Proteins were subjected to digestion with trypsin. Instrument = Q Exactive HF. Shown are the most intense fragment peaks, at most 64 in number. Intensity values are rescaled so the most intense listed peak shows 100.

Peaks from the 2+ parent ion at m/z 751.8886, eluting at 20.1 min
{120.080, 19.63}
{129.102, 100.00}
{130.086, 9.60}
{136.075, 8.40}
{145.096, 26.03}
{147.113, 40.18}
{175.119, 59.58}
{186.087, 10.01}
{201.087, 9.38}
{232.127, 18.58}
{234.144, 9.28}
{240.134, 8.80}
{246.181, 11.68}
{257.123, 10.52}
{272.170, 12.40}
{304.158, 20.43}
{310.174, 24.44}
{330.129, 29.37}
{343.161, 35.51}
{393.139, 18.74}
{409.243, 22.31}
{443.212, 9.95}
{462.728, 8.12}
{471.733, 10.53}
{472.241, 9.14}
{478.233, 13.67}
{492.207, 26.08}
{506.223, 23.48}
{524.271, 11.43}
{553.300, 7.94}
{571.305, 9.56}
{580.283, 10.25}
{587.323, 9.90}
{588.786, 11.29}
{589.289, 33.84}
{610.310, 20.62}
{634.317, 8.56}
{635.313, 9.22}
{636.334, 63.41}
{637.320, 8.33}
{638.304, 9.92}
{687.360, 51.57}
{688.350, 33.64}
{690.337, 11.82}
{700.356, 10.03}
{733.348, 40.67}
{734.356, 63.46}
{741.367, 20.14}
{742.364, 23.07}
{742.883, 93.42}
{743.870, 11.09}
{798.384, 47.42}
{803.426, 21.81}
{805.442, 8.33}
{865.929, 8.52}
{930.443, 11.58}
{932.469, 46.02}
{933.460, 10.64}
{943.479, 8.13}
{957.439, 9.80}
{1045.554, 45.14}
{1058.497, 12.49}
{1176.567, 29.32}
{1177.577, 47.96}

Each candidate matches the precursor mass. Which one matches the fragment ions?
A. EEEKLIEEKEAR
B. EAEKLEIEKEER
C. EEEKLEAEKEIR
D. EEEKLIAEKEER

B - EAEKLEIEKEER. Compare the matched b and y ions: 2 for A, 12 for B, 2 for C and 4 for D.

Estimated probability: 99%
Fragment ions:
- 175.119: y1
- 201.087: b2
- 304.158: y2
- 330.129: b3
- 553.300: b5-H2O
- 571.305: b5
- 587.323: y9++
- 687.360: y11++
- 690.337: y5
- 700.356: b6
- 742.883: precursor-H2O++
- 803.426: y6
- 932.469: y7
- 1045.554: y8